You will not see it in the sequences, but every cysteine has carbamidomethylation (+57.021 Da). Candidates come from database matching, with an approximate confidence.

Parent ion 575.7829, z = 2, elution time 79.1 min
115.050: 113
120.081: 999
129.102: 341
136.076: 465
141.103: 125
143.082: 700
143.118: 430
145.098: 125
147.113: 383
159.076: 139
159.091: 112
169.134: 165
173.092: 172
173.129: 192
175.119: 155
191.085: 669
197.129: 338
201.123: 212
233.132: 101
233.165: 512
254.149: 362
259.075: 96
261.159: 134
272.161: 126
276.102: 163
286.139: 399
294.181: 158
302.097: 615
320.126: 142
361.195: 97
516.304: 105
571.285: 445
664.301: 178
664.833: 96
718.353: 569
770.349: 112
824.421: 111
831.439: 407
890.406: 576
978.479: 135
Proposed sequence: ATM(ox)LFYNFK
Probability correct: 99%
Alternative assignments: none in contention
Elemental formula: C55H79N11O14S | Monoisotopic mass: 1149.5529 Da | Protein match: Chromosome partitioning protein (BSQ49_12305, A0A3Q8CAR7) | Taxon: Liquorilactobacillus hordei | Measured neutral mass: 1149.551 Da
Annotation: immonium F 120.08 | y1-H2O 129.10 | immonium Y 136.08 | a2 145.10 | y1 147.11 | b2 173.09 | y2 294.18 | b3 320.13 | y4 571.29 | y5 718.35 | y6 831.44 | y7 978.48

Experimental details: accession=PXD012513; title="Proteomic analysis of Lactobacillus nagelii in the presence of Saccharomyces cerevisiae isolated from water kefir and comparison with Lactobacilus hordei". Proteolysis was carried out with trypsin. Instrument = Q Exactive HF; fragmentation = HCD.